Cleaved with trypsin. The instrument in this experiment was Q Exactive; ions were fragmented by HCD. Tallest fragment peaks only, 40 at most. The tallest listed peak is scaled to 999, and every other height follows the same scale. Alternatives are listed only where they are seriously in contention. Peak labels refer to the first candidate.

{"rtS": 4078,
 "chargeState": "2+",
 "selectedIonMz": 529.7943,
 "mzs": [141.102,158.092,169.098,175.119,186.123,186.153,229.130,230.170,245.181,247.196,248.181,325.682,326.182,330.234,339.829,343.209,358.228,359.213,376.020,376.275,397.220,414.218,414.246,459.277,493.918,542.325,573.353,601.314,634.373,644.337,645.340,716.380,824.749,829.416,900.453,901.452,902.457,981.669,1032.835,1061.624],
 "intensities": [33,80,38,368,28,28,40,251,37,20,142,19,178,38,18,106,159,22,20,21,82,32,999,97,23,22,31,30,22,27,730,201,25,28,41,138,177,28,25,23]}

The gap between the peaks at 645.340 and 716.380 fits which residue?
A difference of 71.040 is observed; it matches alanine (A), residue mass 71.037.

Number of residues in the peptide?
It contains 8 residues.

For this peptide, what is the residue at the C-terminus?
Arginine, written R.

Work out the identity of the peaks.
175.12 y1 | 343.21 y3 | 414.25 y4 | 358.23 b1 | 459.28 b2 | 645.34 b4 | 716.38 b5 | 158.09 y1-NH3 | 229.13 y2-NH3 | 326.18 y3-NH3 | 397.22 y4-NH3 | 330.23 a1 | 141.10 int(AP-CO) | 169.10 int(AP) | 230.17 cleaved tag

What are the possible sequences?
1. [TMT6plex]-QTADAPAR (confidence 95%)